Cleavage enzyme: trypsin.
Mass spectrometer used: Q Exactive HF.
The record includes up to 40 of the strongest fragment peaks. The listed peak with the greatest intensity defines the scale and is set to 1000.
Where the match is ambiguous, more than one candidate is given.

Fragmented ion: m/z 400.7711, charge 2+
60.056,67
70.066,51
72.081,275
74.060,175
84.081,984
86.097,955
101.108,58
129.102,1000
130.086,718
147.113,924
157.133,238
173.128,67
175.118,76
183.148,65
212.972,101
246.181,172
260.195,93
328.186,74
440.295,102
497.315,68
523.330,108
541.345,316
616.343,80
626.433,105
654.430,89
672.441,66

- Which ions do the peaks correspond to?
  147.11 is y1 +K; 260.20 is y2 +L; 440.30 is b4; 541.35 is b5 +T; 654.43 is b6 +L; 129.10 is y1-H2O; 130.09 is y1-NH3; 626.43 is y6-H2O; 523.33 is b5-H2O; 72.08 is imm. V; 74.06 is imm. T; 84.08 is imm. K-NH3; 86.10 is imm. L/I; 101.11 is imm. K

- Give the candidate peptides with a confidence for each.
  RAIVTLK (0.90)